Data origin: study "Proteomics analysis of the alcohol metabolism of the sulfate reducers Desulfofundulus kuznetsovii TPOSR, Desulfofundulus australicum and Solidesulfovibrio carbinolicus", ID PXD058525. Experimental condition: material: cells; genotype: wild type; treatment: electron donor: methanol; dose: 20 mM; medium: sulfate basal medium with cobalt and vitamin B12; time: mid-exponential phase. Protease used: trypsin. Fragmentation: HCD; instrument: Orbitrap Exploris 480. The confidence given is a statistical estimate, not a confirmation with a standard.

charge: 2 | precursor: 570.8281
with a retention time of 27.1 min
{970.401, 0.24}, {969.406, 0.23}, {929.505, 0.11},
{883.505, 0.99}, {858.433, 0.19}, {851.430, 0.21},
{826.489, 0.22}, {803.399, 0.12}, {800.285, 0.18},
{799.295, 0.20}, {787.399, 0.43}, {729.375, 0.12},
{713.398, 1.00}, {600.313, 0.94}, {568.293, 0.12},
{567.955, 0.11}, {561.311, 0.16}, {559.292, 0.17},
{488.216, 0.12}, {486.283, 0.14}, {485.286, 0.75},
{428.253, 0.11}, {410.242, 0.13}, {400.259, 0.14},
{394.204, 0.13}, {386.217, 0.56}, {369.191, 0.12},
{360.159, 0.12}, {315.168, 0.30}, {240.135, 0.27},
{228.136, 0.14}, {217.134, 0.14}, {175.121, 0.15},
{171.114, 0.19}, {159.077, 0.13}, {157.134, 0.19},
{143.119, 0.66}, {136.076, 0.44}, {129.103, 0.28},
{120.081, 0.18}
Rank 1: ASVGLIDVPGGR
Confidence in the match: confident
Molecular formula: C49H85N15O16; Monoisotopic mass: 1139.6299 Da; Intensity explained: 60%; Cleavages seen: 8 of 11; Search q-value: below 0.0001; Protein: Proline iminopeptidase (C3Y92_01555, A0A4P6HHN3); Location: 7-18; Neutral mass: 1139.642 Da; Stretches of unproven order: A1-S2, P9-G11
Ion assignments: y7 at 713.398, y9 at 883.505, y6 at 600.313, y5 at 485.286, internal-GL-CO at 143.119, y4 at 386.217, b4 at 315.168, b3-H2O at 240.135, y8 at 826.489, internal-GL at 171.114, y1 at 175.121, a5 at 400.259, b5-H2O at 410.242, b2 at 159.077, y4-NH3 at 369.191, b5 at 428.253